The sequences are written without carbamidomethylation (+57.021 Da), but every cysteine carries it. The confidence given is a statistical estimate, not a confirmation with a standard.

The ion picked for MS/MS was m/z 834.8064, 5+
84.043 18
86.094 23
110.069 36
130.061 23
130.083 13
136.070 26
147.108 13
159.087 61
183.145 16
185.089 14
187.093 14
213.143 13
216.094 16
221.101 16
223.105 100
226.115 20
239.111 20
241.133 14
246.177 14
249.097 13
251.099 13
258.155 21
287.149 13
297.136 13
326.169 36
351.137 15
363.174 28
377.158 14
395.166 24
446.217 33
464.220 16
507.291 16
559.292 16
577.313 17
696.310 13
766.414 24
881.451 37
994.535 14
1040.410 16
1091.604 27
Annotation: 84.043 [imm. E-H2O]; 86.094 [imm. L/I]; 110.069 [imm. H]; 130.083 [y1-NH3]; 147.108 [y1]; 223.105 [a2]; 246.177 [y2]; 251.099 [b2]; 326.169 [int. IDP]; 363.174 [int. PQH]; 395.166 [int. GEHA]; 464.220 [int. PQHT]; 507.291 [y4]; 577.313 [int. PQHTI]; 696.310 [b6-H2O]; 766.414 [y7]; 881.451 [y8]; 994.535 [y9]; 1091.604 [y10]
Candidates, best first: {"SYPQHTIITEESGEHAGEEQDVQWVIDPLDGTTNFVK": "low"}
Observed mass: 4168.996 Da

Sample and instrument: Digest: trypsin.